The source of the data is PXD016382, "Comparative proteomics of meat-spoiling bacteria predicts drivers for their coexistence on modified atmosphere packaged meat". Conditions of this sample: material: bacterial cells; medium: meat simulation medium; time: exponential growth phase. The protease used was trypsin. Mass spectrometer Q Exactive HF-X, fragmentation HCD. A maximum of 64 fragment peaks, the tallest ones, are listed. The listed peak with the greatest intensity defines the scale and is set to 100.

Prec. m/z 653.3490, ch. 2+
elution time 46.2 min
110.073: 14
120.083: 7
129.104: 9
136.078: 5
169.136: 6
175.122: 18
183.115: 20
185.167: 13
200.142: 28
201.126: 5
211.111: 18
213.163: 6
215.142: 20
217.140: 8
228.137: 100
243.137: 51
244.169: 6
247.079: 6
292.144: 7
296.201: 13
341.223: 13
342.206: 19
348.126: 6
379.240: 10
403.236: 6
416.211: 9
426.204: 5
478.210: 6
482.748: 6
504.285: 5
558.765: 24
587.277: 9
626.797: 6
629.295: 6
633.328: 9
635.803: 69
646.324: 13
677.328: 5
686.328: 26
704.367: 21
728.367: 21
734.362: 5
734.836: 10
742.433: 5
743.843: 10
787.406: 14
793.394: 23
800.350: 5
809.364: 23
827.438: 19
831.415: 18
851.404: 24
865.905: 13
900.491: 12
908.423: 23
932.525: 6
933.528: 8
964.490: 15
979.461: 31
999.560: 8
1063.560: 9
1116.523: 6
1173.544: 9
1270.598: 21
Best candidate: LEVIM(ox)AEESLR
Confidence: confident
Molecular formula: C55H96N14O20S; Monoisotopic mass: 1304.6646 Da; Mass error: +14.4 ppm; Share of listed intensity explained: 25%; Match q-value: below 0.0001; Taxon: Carnobacterium divergens; Observed mass: 1304.683 Da
Fragment matches: 175.122 is y1, 504.285 is y4, 633.328 is y5, 704.367 is y6, 851.404 is y7, 426.204 is y7++, 964.490 is y8, 482.748 is y8++, 1063.560 is y9, 243.137 is b2, 342.206 is b3, 787.406 is y7-CH4SO, 900.491 is y8-CH4SO, 999.560 is y9-CH4SO, 215.142 is a2, 348.126 is internal M(ox)AE